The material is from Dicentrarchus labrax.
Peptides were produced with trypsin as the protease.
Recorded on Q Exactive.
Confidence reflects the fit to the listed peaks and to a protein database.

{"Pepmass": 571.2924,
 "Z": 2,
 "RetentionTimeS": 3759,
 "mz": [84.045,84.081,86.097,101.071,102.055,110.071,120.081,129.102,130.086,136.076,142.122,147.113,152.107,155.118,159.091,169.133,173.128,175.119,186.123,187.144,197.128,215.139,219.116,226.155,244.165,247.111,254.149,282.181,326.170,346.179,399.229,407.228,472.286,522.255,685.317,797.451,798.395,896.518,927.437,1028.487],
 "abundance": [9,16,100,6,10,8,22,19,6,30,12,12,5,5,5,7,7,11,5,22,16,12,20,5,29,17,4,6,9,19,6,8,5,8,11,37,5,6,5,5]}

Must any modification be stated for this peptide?
No modification to report.

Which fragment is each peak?
84.045,immonium E-H2O
84.081,immonium K-NH3
86.097,immonium L/I
102.055,immonium E
129.102,y1-H2O
130.086,y1-NH3
136.076,immonium Y
147.113,y1
187.144,a2
197.128,b2-H2O
215.139,b2
226.155,y2-H2O
244.165,y2
326.170,b3-H2O
407.228,y3
522.255,y4
685.317,y5
798.395,y6
927.437,y7
1028.487,y8

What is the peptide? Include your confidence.
LTELYDYPK
How sure: 99%